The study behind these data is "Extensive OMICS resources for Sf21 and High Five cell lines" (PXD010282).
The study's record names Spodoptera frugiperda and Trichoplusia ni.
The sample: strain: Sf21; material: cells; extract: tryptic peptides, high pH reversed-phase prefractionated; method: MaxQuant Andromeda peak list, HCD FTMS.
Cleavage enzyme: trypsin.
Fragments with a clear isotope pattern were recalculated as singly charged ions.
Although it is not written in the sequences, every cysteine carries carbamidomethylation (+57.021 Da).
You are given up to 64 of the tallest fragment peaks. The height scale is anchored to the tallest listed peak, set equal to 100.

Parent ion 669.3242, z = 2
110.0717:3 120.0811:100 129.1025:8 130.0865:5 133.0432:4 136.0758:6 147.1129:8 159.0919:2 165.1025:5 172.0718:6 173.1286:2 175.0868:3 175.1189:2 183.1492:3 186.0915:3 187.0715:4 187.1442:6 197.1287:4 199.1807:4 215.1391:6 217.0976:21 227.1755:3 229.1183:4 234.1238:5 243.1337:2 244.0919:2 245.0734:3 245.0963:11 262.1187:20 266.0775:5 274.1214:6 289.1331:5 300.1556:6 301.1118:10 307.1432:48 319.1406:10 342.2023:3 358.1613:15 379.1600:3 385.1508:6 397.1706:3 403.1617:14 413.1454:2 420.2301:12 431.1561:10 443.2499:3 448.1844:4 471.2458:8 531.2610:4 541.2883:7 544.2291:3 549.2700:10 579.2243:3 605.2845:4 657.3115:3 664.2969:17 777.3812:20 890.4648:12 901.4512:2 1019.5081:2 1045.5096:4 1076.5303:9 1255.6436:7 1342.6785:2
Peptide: FNGEIIDEICK
Probability correct: 99%
Mods: only the fixed ones
Elemental formula: C58H92N14O20S
Intensity explained: 75%
Bonds covered: 9 of 10
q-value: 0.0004
Neutral mass: 1336.634 Da
Residues whose order the peaks leave open: F1-N2
Peaks accounted for:
110.0717 3 ?
120.0811 100 imm F
129.1025 8 y1-18
130.0865 5 y1-17
133.0432 4 imm C(cam)
136.0758 6 ?
147.1129 8 y1
159.0919 2 ?
165.1025 5 ?
172.0718 6 internal NG
173.1286 2 ?
175.0868 3 ?
175.1189 2 ?
183.1492 3 ?
186.0915 3 ?
187.0715 4 internal GE
187.1442 6 ?
197.1287 4 ?
199.1807 4 internal II-28
215.1391 6 internal EI-28
217.0976 21 ?
227.1755 3 internal II
229.1183 4 internal ID
234.1238 5 a2
243.1337 2 internal EI
244.0919 2 ?
245.0734 3 ?
245.0963 11 ?
262.1187 20 b2
266.0775 5 ?
274.1214 6 internal IC
289.1331 5 y2-18
300.1556 6 internal GEI
301.1118 10 internal NGE
307.1432 48 y2
319.1406 10 b3
342.2023 3 internal IID
358.1613 15 internal IDE
379.1600 3 ?
385.1508 6 ?
397.1706 3 ?
403.1617 14 internal EIC
413.1454 2 ?
420.2301 12 y3
431.1561 10 b4-17
443.2499 3 ?
448.1844 4 b4
471.2458 8 internal EIID
531.2610 4 y4-18
541.2883 7 ?
544.2291 3 ?
549.2700 10 y4
579.2243 3 ?
605.2845 4 ?
657.3115 3 ?
664.2969 17 y5
777.3812 20 y6
890.4648 12 y7
901.4512 2 ?
1019.5081 2 y8
1045.5096 4 ?
1076.5303 9 y9
1255.6436 7 ?
1342.6785 2 ?